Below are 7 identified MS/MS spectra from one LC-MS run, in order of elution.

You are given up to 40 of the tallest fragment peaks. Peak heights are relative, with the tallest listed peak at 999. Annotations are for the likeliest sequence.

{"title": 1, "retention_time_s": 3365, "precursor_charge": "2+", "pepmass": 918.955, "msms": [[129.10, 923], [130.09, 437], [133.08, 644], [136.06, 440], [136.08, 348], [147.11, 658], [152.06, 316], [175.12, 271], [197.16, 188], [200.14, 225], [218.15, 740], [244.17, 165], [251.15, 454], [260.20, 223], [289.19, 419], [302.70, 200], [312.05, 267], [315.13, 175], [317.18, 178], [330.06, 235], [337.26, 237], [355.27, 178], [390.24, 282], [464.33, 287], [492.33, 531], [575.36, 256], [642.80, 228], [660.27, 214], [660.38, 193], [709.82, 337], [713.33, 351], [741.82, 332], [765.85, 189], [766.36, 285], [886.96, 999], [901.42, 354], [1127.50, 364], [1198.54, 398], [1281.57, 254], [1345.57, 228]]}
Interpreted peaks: 147.11 is y1+ +K, 218.15 is y2+ +A, 289.19 is y3+ +A, 390.24 is y4+ +T, 713.33 is y6+ +C(cam)Y, 1127.50 is y10+, 1198.54 is y11+ +A, 1345.57 is y12+ +M(ox), 741.82 is y13++ +H, 355.27 is b3+ +KLL, 492.33 is b4+ +H, 642.80 is b11++, 129.10 is y1-H2O+, 130.09 is y1-NH3+, 200.14 is y2-H2O+, 1281.57 is y12-CH4SO+, 709.82 is y13-CH4SO++, 337.26 is b3-H2O+, 765.85 is b13-H2O++, 464.33 is a4+, 886.96 is precursor-CH4SO++, 251.15 is internal LH, 136.08 is imm(Y), 766.36 is b13-H2O++ M+1
Shortlist: {"KLLHM(ox)AGIEDC(cam)YTAAK": 0.99}
Formula: C79H129N21O25S2
Calculated mass: 1835.8910 Da
Matched intensity: 69%
Protein match: Small ribosomal subunit protein uS5 (rps-2, P51403)
Precursor neutral mass: 1835.895 Da

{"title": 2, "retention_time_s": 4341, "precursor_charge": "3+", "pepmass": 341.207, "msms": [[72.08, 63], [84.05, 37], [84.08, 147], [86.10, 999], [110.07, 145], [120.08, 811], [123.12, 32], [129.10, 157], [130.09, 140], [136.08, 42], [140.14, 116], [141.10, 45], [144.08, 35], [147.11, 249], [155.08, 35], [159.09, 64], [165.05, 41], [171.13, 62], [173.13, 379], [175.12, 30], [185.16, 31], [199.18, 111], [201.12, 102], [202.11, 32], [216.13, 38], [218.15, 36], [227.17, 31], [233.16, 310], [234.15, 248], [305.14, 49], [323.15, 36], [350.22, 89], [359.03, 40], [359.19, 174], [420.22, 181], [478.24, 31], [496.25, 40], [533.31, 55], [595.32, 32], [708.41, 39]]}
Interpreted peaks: 147.11 is y1+ +K, 359.19 is y3+ +PD, 496.25 is y4+ +H, 595.32 is y5+ +V, 708.41 is y6+ +L, 201.12 is b2+ +LS, 129.10 is y1-H2O+, 130.09 is y1-NH3+, 478.24 is y4-H2O+, 173.13 is a2+, 199.18 is internal LL-CO, 227.17 is internal LL, 350.22 is internal LVH, 72.08 is imm(V), 84.08 is imm(K-NH3), 86.10 is imm(L/I), 110.07 is imm(H)
Shortlist: {"LSLLVHPDK": 0.95, "LSILVHPDK": 0.05}
The I/L forms fit the peaks equally well.
Formula: C47H80N12O13
Calculated mass: 1020.5968 Da
Matched intensity: 55%
Precursor neutral mass: 1020.599 Da

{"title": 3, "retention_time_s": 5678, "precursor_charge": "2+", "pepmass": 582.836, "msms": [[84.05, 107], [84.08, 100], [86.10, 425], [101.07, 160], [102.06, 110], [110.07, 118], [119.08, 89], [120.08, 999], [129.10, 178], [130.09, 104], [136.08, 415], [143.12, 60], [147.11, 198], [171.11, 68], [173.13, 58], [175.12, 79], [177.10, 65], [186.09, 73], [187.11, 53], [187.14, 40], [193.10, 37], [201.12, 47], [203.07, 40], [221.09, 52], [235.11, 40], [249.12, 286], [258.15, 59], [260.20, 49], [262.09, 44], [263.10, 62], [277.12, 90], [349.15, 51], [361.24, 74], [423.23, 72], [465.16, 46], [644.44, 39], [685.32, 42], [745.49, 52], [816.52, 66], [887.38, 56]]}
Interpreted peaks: 147.11 is y1+ +K, 260.20 is y2+ +L, 361.24 is y3+ +T, 644.44 is y6+ +GLI, 745.49 is y7+ +T, 816.52 is y8+ +A, 221.09 is b2+ +YG, 349.15 is b3+ +Q, 129.10 is y1-H2O+, 130.09 is y1-NH3+, 193.10 is a2+, 84.05 is imm(Q-NH3), 84.08 is imm(K-NH3), 86.10 is imm(L/I), 101.07 is imm(Q), 136.08 is imm(Y)
Shortlist: {"YGQATGLITLK": 0.99}
Formula: C53H89N13O16
Calculated mass: 1163.6550 Da
Matched intensity: 44%
Protein match: Neuroglian (sax-7, Q53U87)
Precursor neutral mass: 1163.657 Da

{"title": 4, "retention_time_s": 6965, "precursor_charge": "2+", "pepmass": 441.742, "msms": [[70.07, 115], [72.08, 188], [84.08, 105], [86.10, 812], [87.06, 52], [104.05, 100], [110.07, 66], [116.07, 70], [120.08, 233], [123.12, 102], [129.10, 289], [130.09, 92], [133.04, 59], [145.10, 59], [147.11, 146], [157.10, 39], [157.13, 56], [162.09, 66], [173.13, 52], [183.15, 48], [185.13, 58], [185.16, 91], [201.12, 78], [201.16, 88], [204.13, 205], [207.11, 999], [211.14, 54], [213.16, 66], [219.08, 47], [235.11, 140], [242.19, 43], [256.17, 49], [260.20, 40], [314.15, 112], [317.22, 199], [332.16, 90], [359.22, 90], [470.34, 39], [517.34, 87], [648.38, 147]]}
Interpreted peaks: 147.11 is y1+ +K, 204.13 is y2+ +G, 317.22 is y3+ +L, 517.34 is y5+ +SI, 648.38 is y6+ +M, 235.11 is b2+ +SF, 129.10 is y1-H2O+, 130.09 is y1-NH3+, 207.11 is a2+, 173.13 is internal SI-CO, 201.12 is internal SI, 219.08 is internal MS, 314.15 is internal MSI-H2O, 332.16 is internal MSI, 84.08 is imm(K-NH3), 86.10 is imm(L/I), 104.05 is imm(M), 120.08 is imm(F)
Shortlist: {"SFMSILGK": 0.99}
Formula: C40H67N9O11S
Calculated mass: 881.4681 Da
Matched intensity: 72%
Protein match: Sulfhydryl oxidase (CELE_F56C11.3, O44975)
Precursor neutral mass: 881.469 Da

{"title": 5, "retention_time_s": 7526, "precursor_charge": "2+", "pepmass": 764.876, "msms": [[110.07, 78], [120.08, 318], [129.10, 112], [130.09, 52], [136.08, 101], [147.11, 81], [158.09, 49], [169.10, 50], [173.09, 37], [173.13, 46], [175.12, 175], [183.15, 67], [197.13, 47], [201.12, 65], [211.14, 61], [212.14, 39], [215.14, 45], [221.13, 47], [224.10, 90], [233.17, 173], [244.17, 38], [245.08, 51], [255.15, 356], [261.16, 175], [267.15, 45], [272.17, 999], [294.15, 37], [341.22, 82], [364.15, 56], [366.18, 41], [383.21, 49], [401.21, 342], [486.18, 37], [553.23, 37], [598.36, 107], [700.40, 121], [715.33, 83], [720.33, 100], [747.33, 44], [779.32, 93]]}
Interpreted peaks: 147.11 is y1+ +K, 294.15 is y2+ +M(ox), 553.23 is y5+ +SGD, 779.32 is y7+ +PE, 261.16 is b2+ +LF, 129.10 is y1-H2O+, 130.09 is y1-NH3+, 715.33 is y7-CH4SO+, 233.17 is a2+, 486.18 is internal PESGD, 120.08 is imm(F)
Shortlist: {"LFLTAGFPESGDM(ox)K": 0.90}
Formula: C69H105N15O22S
Calculated mass: 1527.7279 Da
Matched intensity: 26%
Protein match: Ankyrin repeat-containing protein F37A4.4 (F37A4.4, P41882)
Precursor neutral mass: 1527.737 Da

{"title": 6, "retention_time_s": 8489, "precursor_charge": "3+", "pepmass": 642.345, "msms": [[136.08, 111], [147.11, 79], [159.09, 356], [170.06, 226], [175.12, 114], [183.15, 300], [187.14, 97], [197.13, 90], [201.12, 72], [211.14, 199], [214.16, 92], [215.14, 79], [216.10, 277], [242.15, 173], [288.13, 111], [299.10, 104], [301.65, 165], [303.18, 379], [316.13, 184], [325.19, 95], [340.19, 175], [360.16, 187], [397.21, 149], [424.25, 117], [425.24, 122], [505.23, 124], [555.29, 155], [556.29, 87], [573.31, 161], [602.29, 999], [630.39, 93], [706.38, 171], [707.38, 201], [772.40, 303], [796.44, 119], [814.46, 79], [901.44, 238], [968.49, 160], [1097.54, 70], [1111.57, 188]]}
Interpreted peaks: 175.12 is y1+ +R, 303.18 is y3+ +AG, 505.23 is y5+ +SD, 602.29 is y6+ +P, 301.65 is y6++, 772.40 is y8+ +GI, 901.44 is y9+ +E, 1111.57 is y11+ +PL, 242.15 is b2+ +QI, 573.31 is b5+ +TVM, 325.19 is b3-H2O+, 424.25 is b4-H2O+, 425.24 is b4-NH3+, 555.29 is b5-H2O+, 796.44 is b7-H2O+, 214.16 is a2+, 183.15 is internal PL-CO, 187.14 is internal IT-CO, 197.13 is internal IT-H2O, 201.12 is internal TV, 211.14 is internal PL, 215.14 is internal IT, 340.19 is internal PLE, 397.21 is internal PLEG
Shortlist: {"QITVMLQPLEGIPSDAGR": 0.99}
Formula: C83H141N23O27S
Calculated mass: 1924.0088 Da
Matched intensity: 65%
Protein match: Major sperm protein (vpr-1, O44782)
Precursor neutral mass: 1924.013 Da

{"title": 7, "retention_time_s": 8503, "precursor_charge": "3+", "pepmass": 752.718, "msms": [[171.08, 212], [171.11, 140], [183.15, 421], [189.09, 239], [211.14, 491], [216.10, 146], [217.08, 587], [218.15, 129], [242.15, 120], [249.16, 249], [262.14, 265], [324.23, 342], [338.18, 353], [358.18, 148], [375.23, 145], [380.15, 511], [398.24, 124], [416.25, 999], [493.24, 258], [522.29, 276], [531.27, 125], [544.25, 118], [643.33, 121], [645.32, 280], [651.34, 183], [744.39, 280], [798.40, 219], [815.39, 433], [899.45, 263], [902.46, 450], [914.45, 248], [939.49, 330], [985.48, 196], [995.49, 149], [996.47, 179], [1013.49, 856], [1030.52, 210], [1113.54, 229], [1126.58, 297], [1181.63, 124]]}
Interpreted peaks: 218.15 is y2+ +AK, 416.25 is y4+ +PT, 531.27 is y5+ +D, 645.32 is y6+ +N, 744.39 is y7+ +V, 902.46 is y9+ +SA, 1030.52 is y10+ +Q, 358.18 is b3+ +M(ox)PI, 544.25 is b4+ +W, 643.33 is b5+ +V, 914.45 is b8+ +GDV, 985.48 is b9+ +A, 1113.54 is b11+ +AG, 398.24 is y4-H2O+, 798.40 is y8-NH3+, 1013.49 is y10-NH3+, 1126.58 is y11-NH3+, 171.11 is internal VA, 183.15 is internal PI-CO, 211.14 is internal PI, 216.10 is internal QS, 242.15 is internal IQ
Shortlist: {"M(ox)PIWVGDVAAGIQSAVNDPTAK": 0.99}
Formula: C99H158N26O32S
Calculated mass: 2255.1256 Da
Matched intensity: 55%
Protein match: NADH dehydrogenase [ubiquinone] 1 alpha subcomplex subunit 9, mitochondrial (nduf-9, Q9N3H3)
Precursor neutral mass: 2255.132 Da

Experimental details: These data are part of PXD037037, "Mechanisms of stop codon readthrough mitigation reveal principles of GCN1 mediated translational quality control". Organisms in this study: Caenorhabditis elegans and Homo sapiens. Digestion was done with trypsin. Spectra from Q Exactive HF, fragmentation method HCD.